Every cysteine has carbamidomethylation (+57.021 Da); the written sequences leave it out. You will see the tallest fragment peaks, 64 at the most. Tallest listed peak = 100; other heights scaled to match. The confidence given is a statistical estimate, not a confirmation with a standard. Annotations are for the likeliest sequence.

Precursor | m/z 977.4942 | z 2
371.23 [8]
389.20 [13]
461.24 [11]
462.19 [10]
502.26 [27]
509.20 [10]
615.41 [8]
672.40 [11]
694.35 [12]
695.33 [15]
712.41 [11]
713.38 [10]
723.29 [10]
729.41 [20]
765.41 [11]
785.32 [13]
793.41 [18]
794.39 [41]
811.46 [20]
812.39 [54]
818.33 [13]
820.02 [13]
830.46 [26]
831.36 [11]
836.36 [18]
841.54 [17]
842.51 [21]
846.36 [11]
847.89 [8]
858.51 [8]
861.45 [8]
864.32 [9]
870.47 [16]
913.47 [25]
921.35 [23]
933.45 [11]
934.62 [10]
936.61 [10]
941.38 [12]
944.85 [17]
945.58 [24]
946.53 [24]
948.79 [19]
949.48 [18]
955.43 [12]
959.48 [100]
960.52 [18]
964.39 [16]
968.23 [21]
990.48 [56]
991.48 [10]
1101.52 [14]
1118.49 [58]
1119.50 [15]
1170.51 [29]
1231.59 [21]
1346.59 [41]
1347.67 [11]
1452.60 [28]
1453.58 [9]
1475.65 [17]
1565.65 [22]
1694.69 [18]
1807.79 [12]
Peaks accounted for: 389.20 is y3 +EIK, 502.26 is y4 +L, 615.41 is y5 +I, 729.41 is y6 +N, 830.46 is y7 +T, 990.48 is y8 +C, 1118.49 is y9 +Q, 1231.59 is y10 +L, 1346.59 is y11 +D, 1475.65 is y12 +E, 820.02 is y13^2 +Y, 870.47 is y14^2 +T, 723.29 is b6, 836.36 is b7 +L, 964.39 is b8 +Q, 1452.60 is b12, 1565.65 is b13 +L, 1694.69 is b14 +E, 1807.79 is b15 +I, 371.23 is y3-18, 712.41 is y6-17, 812.39 is y7-18, 1101.52 is y9-17, 461.24 is b4-18, 818.33 is b7-18, 695.33 is a6, 831.36 is y7 13C, 991.48 is y8 13C, 1119.50 is y9 13C, 1347.67 is y11 13C, 1453.58 is b12 13C
Assignment: LTTYEDLQCTNILEIK (0.99)
Chemical formula: C85H140N20O30S; Calculated monoisotopic mass: 1952.9765 Da; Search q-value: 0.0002

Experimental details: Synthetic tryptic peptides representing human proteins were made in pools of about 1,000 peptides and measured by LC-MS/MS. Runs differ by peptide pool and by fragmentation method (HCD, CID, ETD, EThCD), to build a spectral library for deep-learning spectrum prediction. Recorded for this sample: run type: standard; material: synthetic tryptic peptide pool. The instrument was Orbitrap Fusion ETD, and the fragmentation method was CID. MS2 resolution: low (0.5 m/z tolerance). No biological sample was used; the peptides were synthesised.